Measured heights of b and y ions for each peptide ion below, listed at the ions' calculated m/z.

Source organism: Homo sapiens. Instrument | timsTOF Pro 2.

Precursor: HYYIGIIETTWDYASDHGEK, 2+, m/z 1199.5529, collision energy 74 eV
301.13  7451 <b_2>, 333.18  7168 <y_3>, 464.19  7358 <b_3>, 470.24  8398 <y_4>, 577.28  5376 <b_4>,
585.26  5190 <y_5>, 634.30  6885 <b_5>, 672.29  6792 <y_6>, 743.33  8867 <y_7>, 747.38  10000 <b_6>,
860.47  3962 <b_7>, 906.40  5093 <y_8>, 989.51  2358 <b_8>, 1021.42  4246 <y_9>, 1090.56  5283 <b_9>,
1191.60  6885 <b_10>, 1207.50  4150 <y_10>, 1308.55  6792 <y_11>, 1409.60  6318 <y_12>, 1492.71  3867 <b_12>,
1651.72  1981 <y_14>, 1764.81  3679 <y_15>, 1821.83  3396 <y_16>, 1928.87  3774 <b_16>

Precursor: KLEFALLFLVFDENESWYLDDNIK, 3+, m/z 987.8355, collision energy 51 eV
260.20  3350 <y_2>, 374.24  4976 <y_3>, 408.25  5664 <b_7^2>, 481.79  6455 <b_8^2>, 489.27  4878 <y_4>,
518.30  1970 <b_4>, 538.33  4878 <b_9^2>, 589.33  3447 <b_5>, 604.29  4680 <y_5>, 702.42  6157 <b_6>,
717.38  2957 <y_6>, 815.50  6997 <b_7>, 840.46  3203 <b_14^2>, 880.44  4976 <y_7>, 894.39  2759 <y_14^2>,
904.98  3203 <b_15^2>, 962.57  10000 <b_8>, 1000.47  2710 <y_16^2>, 1066.52  8423 <y_8>, 1074.00  3203 <y_17^2>,
1075.66  8179 <b_9>, 1153.55  8867 <y_9>, 1174.72  4631 <b_10>, 1179.61  3054 <b_19^2>, 1222.60  1527 <y_20^2>,
1282.59  3301 <y_10>, 1294.63  7046 <b_21^2>, 1321.79  3547 <b_11>, 1396.64  6353 <y_11>, 1436.82  3350 <b_12>,
1525.68  2168 <y_12>, 1565.86  2217 <b_13>, 1640.71  2413 <y_13>, 1679.90  1084 <b_14>, 1787.78  2168 <y_14>,
1808.95  1133 <b_15>, 1886.84  985 <y_15>, 1895.98  2413 <b_16>, 1999.93  1035 <y_16>

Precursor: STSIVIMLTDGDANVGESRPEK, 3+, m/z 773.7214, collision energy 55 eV
276.12  4219 <b_3>, 373.21  4565 <y_3>, 389.20  3989 <b_4>, 488.27  3525 <b_5>, 529.31  3989 <y_4>,
616.34  3643 <y_5>, 687.32  3931 <y_13^2>, 745.38  3931 <y_6>, 802.41  6011 <y_7>, 901.47  6357 <y_8>,
1015.52  3352 <y_9>, 1086.55  10000 <y_10>, 1201.58  3005 <y_11>, 1258.60  3757 <y_12>, 1373.63  1156 <y_13>,
1474.68  2544 <y_14>, 1587.76  1445 <y_15>, 1718.80  1503 <y_16>, 1831.89  2891 <y_17>

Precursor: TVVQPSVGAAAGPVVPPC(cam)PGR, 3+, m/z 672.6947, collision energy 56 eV
300.19  1456 <b_3>, 329.19  5317 <y_3>, 489.22  1836 <y_4>, 525.30  5635 <b_5>, 586.28  4683 <y_5>,
612.34  4558 <b_6>, 683.33  10000 <y_6>, 768.43  4241 <b_8>, 782.40  6392 <y_7>, 839.46  3101 <b_9>,
881.47  3987 <y_8>, 978.52  1582 <y_9>, 1035.54  4558 <y_10>, 1038.56  1519 <b_12>, 1106.58  2341 <y_11>,
1177.61  3987 <y_12>, 1305.67  3923 <y_14>, 1404.74  3672 <y_15>, 1491.77  1646 <y_16>

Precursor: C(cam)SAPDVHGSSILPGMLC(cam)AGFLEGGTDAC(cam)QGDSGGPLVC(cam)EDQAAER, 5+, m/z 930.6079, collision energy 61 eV
446.24  4614 <y_4>, 556.25  3735 <b_11^2>, 574.29  2856 <y_5>, 595.78  5000 <y_10^2>, 612.79  5552 <b_12^2>,
689.32  3406 <y_6>, 689.82  4944 <b_14^2>, 701.33  4341 <y_13^2>, 755.34  5273 <b_15^2>, 767.31  5771 <b_7>,
818.36  3296 <y_7>, 824.34  3955 <b_8>, 911.37  2197 <b_9>, 978.39  10000 <y_8>, 998.40  3682 <b_10>,
1029.47  4890 <b_20^2>, 1077.46  1648 <y_9>, 1086.01  4395 <b_21^2>, 1111.48  3076 <b_11>, 1118.47  2087 <y_21^2>,
1190.55  3955 <y_10>, 1207.55  494 <b_24^2>, 1224.57  3901 <b_12>, 1287.60  3186 <y_11>, 1315.59  3845 <b_26^2>,
1344.62  2307 <y_12>, 1378.64  3462 <b_14>, 1398.60  3462 <y_27^2>, 1401.64  2417 <y_13>, 1488.67  1593 <y_14>,
1523.66  3296 <b_30^2>, 1603.70  3076 <y_15>, 1622.77  494 <b_16>, 1660.72  2693 <y_16>, 1730.24  3682 <b_35^2>

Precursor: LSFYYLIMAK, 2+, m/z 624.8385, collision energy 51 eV
349.19  8335 <y_3>, 462.27  10000 <y_4>, 575.36  7222 <y_5>, 674.32  7778 <b_5>, 738.42  5889 <y_6>,
1048.55  5889 <y_8>

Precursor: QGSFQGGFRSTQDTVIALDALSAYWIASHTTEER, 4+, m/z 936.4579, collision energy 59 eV
304.16  4626 <y_2>, 420.19  1632 <b_4>, 534.25  10000 <y_4>, 635.30  4761 <y_5>, 662.29  1769 <b_7>,
749.34  8301 <b_14^2>, 772.36  4558 <y_6>, 775.87  2449 <y_13^2>, 798.87  3674 <b_15^2>, 832.41  4966 <y_14^2>,
859.39  4695 <y_7>, 925.44  4695 <y_16^2>, 930.43  6870 <y_8>, 965.46  2041 <b_9>, 1004.99  3130 <b_19^2>,
1017.50  4014 <y_18^2>, 1040.51  5308 <b_20^2>, 1043.51  4219 <y_9>, 1153.54  5444 <b_11>, 1229.59  6328 <y_10>,
1231.61  2109 <y_22^2>, 1257.62  2856 <b_24^2>, 1281.60  1497 <b_12>, 1392.65  5645 <y_11>, 1396.62  5444 <b_13>,
1463.69  4626 <y_12>, 1497.67  4219 <b_14>, 1550.72  9795 <y_13>, 1596.74  1021 <b_15>, 1663.81  1700 <y_14>,
1734.84  748 <y_15>, 1735.85  3198 <y_31^2>, 1780.86  4558 <b_17>, 1849.87  4150 <y_16>, 1962.96  4829 <y_17>

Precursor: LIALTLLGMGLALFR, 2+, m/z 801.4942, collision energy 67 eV
298.21  6479 <b_3>, 435.27  10000 <y_3>, 619.39  7686 <y_5>, 864.48  2686 <y_8>, 977.56  2037 <y_9>,
1090.64  4167 <y_10>, 1191.69  4075 <y_11>

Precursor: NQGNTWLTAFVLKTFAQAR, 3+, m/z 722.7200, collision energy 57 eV
347.19  7002 <y_6^2>, 592.32  9570 <y_5>, 693.37  7285 <y_6>, 821.46  10000 <y_7>, 934.55  8999 <y_8>,
1033.62  10000 <y_9>, 1180.68  8428 <y_10>, 1251.72  8716 <y_11>, 1352.77  4429 <y_12>, 1465.85  8428 <y_13>

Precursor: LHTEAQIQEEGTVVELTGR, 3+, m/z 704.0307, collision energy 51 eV
251.15  2942 <b_2>, 333.19  1042 <y_3>, 352.20  2834 <b_3>, 397.21  1256 <b_7^2>, 446.27  2996 <y_4>,
481.24  3074 <b_4>, 552.28  4626 <b_5>, 575.31  5884 <y_5>, 674.38  10000 <y_6>, 680.34  9922 <b_6>,
773.45  7246 <y_7>, 793.42  1685 <b_7>, 874.50  2593 <y_8>, 921.48  3958 <b_8>, 931.52  3635 <y_9>,
1050.52  2379 <b_9>, 1060.56  4224 <y_10>, 1179.56  588 <b_10>, 1189.61  2700 <y_11>, 1236.59  1230 <b_11>,
1317.66  2969 <y_12>, 1337.63  1069 <b_12>, 1436.70  1042 <b_13>

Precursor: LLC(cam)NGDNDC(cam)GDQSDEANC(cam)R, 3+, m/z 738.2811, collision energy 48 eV
449.19  2439 <y_3>, 501.25  6099 <b_4>, 520.23  6831 <y_4>, 649.27  7559 <y_5>, 673.30  8047 <b_6>,
764.30  3049 <y_6>, 851.33  10000 <y_7>, 902.37  5488 <b_8>, 979.39  8413 <y_8>, 1094.42  4390 <y_9>,
1151.44  1342 <y_10>, 1234.45  1219 <b_11>, 1311.47  5488 <y_11>